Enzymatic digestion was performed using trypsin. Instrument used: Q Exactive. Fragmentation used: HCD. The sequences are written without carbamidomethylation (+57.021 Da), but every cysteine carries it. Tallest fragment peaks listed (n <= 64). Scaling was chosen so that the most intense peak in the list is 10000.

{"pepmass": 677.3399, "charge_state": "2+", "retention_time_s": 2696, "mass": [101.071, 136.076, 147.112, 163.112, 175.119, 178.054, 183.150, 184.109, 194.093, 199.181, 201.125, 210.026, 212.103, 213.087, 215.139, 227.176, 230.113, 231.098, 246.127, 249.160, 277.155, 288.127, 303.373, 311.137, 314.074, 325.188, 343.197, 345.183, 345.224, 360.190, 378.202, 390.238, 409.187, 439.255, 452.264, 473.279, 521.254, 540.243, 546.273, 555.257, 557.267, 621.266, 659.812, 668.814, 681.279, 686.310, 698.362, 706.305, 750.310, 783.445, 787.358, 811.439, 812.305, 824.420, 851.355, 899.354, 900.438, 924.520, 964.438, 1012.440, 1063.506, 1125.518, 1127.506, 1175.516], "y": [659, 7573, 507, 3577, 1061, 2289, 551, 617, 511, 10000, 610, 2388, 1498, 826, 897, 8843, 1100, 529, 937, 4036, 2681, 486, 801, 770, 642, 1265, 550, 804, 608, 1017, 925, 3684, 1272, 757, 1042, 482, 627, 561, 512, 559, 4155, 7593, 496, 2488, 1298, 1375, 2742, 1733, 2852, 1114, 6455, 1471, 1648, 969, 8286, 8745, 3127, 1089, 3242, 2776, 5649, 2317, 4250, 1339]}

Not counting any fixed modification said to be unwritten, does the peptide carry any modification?
Yes, modified as follows: oxidation on M9.

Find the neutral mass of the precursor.
The neutral mass is 1352.665 Da, from (m/z − 1.00728) × 2.

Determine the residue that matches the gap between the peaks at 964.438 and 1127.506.
Measured gap 163.068 versus residue mass 163.063: a match to tyrosine (Y).

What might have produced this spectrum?
LIYLTEPDM[Oxidation]SR
Confidence in the match: high

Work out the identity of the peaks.
imm. Y = 136.076, y(1) = 175.119, a(2) = 199.181, int(PD) = 213.087, int(LT) = 215.139, b(2) = 227.176, int(TE) = 231.098, int(IY-CO) = 249.160, int(IY) = 277.155, y(5) 2+ = 311.137, int(YLT-H2O) = 360.190, int(YLT) = 378.202, b(3) = 390.238, y(3) = 409.187, y(9)-H2O 2+ = 555.257, y(5)-CH4SO = 557.267, y(5) = 621.266, y(6)-CH4SO = 686.310, y(6) = 750.310, y(7)-CH4SO = 787.358, y(7) = 851.355, y(8)-CH4SO = 900.438, y(8) = 964.438, y(9)-CH4SO = 1063.506, y(9) = 1127.506

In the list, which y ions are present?
y1, y3, y5, y6, y7, y8 and y9.

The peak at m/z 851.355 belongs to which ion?
Assignment for m/z 851.355: y(7), i.e. the last 7 residues (TEPDMSR), charge 1+.

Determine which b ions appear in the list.
b2 and b3.